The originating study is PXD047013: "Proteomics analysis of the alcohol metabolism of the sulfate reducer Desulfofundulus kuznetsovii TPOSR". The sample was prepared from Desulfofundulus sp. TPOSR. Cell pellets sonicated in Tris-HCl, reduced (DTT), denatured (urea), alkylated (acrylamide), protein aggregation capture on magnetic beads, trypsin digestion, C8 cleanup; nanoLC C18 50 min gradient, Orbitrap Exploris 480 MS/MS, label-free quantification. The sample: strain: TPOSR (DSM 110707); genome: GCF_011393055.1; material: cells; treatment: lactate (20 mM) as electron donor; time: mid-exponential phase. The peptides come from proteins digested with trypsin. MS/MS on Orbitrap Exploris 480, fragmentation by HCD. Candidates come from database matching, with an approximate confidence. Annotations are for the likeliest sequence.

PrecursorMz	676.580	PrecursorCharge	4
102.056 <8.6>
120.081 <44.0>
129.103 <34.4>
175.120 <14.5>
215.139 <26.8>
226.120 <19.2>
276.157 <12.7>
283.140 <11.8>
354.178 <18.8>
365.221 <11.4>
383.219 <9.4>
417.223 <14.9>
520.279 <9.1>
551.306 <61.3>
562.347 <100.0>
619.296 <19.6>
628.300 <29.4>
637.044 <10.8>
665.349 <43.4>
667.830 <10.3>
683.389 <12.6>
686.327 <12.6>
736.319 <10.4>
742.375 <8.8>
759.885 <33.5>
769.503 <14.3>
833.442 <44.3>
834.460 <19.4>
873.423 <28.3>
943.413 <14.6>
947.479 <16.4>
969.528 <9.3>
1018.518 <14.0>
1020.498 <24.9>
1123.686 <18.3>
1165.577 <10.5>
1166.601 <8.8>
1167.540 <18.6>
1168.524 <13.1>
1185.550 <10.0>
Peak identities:
175.120,y1
383.219,y3
551.306,y5
276.157,y5^2+
665.349,y6
833.442,y8
417.223,y8^2+
947.479,y9
1018.518,y10
1165.577,y11
759.885,y14^2+
1185.550,b11
873.423,b9-H2O
1020.498,b10-H2O
1167.540,b11-H2O
1168.524,b11-NH3
102.056,a1
215.139,a2
226.120,PQ internal
283.140,PNA internal
354.178,PQQ internal
686.327,PQQFAN internal
120.081,imm F
Shortlist:
* ELAASHPNAFM[Oxidation]PQQFANPANPAAHR, high, 90%
Formula: C118H175N37O35S
Monoisotopic mass: 2702.2772 Da
Share of listed intensity explained: 60%
Cleavages seen: 9 of 24
Observed mass: 2702.291 Da
Specificity: one end was not made by the enzyme